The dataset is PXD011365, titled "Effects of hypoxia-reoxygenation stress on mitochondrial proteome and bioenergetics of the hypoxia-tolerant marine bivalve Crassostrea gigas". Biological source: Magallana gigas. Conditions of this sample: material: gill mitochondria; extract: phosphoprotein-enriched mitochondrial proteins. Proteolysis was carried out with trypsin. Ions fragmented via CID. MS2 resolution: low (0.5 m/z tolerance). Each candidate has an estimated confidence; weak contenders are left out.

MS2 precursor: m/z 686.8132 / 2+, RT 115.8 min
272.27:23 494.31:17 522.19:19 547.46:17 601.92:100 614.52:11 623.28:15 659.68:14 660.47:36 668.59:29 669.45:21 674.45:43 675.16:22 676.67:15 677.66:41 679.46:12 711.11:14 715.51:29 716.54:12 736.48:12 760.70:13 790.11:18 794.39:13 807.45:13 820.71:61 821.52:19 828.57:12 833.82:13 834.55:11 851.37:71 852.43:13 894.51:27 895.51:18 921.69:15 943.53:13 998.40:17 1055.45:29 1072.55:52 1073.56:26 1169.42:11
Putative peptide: GIFGFGDSDC[Carbamidomethyl]IGK
Confidence: 0.99
PTMs: carbamidomethylation on C10 | Molecular formula: C60H89N15O20S | Monoisotopic mass: 1371.6129 Da | Cleavages seen: 7 of 12 | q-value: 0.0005 | Observed mass: 1371.612 Da
Annotated peaks: a5 = 494.31 | b5 = 522.19 | y11^2 = 601.92 | parent-H2O^2 = 677.66 | y6 = 679.46 | y7 = 794.39 | y8 = 851.37 | y8 isotope = 852.43 | y9 = 998.40 | y10 = 1055.45 | b11 = 1169.42